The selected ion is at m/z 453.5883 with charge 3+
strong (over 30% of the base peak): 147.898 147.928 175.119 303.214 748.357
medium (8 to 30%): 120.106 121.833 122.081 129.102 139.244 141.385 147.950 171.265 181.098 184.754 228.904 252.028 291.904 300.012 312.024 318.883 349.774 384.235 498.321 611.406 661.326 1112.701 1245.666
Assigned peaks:
y1+ +R	175.119
y2+ +K	303.214
y5+ +NDE	661.326
y6+ +S	748.357
y10+	1245.666
b3+ +LNR	384.235
Match: LNRVKSNDEKR
Conf.: very strong, 99%
Lower-ranked matches: -
Chemical formula: C55H99N21O19; Calculated monoisotopic mass: 1357.7426 Da; Error: +0.3 ppm; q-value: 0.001; Protein match: Large ribosomal subunit protein eL21 (rpl-21, P34334); Protein's organism: Caenorhabditis elegans; Measured neutral mass: 1357.743 Da; Specificity: one end was not made by the enzyme; Residues whose order the peaks leave open: N2-R3, V4-K5, N7-E9

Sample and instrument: The sample under study is from Caenorhabditis elegans. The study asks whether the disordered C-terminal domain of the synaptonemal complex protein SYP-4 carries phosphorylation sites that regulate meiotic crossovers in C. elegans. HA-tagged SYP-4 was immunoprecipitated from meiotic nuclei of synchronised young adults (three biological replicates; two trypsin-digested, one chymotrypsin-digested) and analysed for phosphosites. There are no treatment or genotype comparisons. Protein cleavage by chymotrypsin.